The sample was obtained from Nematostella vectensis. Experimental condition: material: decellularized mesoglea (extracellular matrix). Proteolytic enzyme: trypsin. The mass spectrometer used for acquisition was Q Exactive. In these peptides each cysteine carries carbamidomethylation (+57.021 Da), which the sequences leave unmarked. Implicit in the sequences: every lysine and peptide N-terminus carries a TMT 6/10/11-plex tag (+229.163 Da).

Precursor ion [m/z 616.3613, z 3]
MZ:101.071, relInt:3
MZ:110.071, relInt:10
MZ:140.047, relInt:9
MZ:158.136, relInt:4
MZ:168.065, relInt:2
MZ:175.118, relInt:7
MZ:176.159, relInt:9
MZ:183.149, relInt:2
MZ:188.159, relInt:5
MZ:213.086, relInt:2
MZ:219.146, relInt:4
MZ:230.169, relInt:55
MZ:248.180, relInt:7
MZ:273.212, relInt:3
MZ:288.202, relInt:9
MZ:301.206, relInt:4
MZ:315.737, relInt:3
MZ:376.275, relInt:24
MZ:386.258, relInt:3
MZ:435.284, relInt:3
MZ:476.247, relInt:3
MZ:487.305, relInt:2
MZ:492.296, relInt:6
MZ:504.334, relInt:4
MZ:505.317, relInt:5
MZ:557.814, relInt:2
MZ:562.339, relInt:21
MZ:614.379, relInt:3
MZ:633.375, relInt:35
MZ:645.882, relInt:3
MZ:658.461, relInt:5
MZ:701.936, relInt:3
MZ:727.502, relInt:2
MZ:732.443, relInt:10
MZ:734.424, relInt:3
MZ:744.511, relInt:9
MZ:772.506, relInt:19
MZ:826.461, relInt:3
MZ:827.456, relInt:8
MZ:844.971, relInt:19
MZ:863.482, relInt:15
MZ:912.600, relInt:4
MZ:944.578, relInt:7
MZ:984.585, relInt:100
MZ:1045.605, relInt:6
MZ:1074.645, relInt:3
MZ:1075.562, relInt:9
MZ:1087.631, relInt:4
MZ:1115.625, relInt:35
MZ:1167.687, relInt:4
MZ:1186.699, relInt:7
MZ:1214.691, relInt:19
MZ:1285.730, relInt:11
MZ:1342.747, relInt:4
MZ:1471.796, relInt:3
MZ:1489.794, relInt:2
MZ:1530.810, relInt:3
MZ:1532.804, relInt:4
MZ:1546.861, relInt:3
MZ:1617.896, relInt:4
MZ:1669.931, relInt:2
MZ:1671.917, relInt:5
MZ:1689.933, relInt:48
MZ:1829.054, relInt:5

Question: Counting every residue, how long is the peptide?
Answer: 11 residues in total.

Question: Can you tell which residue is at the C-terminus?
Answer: Lysine, symbol K.

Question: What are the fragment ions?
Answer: y1 +K = 376.275 | y2 +E = 505.317 | y3 +G = 562.339 | y4 +A = 633.375 | y5 +V = 732.443 | y6 +M = 863.482 | y8 +PD = 1075.562 | y10 +KN = 1546.861 | b1 +A = 301.206 | b2 +K = 658.461 | b3 +N = 772.506 | b4++ +P = 435.284 | b5 +D = 984.585 | b6 +M = 1115.625 | b7 +V = 1214.691 | b8 +A = 1285.730 | b9 +G = 1342.747 | b10 +E = 1471.796 | y2-H2O = 487.305 | a1 = 273.212 | a3 = 744.511 | a6 = 1087.631 | a7 = 1186.699 | internal PD = 213.086 | intact tag = 230.169

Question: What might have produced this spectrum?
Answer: AKNPDMVAGEK
Confidence: 0.99